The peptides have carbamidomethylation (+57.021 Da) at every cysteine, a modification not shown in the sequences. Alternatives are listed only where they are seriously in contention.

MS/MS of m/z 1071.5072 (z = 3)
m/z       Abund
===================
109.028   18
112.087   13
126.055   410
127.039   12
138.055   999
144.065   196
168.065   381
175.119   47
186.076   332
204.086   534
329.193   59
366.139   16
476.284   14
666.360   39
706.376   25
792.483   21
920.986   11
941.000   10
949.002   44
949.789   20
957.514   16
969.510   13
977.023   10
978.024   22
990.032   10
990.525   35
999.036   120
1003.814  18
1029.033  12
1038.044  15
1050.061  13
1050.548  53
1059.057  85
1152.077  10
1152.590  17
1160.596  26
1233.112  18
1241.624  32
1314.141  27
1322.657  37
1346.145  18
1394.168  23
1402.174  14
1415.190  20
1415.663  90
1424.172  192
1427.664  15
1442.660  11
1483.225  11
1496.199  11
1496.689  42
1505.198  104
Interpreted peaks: oxonium HexNAc fragment = 138.055; oxonium HexNAc = 204.086; oxonium HexNAc-2H2O = 168.065; oxonium HexNAc-H2O = 186.076; oxonium HexNAc fragment = 144.065; Y1++ = 1059.057; b_3+ = 329.193; y_1+ = 175.119; Y4++ = 1322.657; Y3++ = 1241.624; b_10-NH3+ = 1160.596; Y1+++ = 706.376; b_7+ = 792.483; Y0++ = 957.514; oxonium HexHexNAc = 366.139; y_4+ = 476.284; imm R-NH3 = 112.087
Call: TARPPLREQQFN(+1298.48)STIR (0.90)
Formula: C132H218N32O60 | Monoisotopic mass: 3211.4991 Da | Intensity explained: 65% | Cleavages seen: 4 of 15 | Stretches of unproven order: T1-R3, P4-R7, E8-N12, S13-I15

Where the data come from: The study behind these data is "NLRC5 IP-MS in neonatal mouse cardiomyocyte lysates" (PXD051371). The sample material stems from Mus musculus. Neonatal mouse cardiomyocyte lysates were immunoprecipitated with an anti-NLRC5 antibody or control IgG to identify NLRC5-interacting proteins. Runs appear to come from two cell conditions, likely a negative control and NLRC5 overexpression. Enzyme: trypsin. Which instrument and fragmentation? Q Exactive HF and HCD.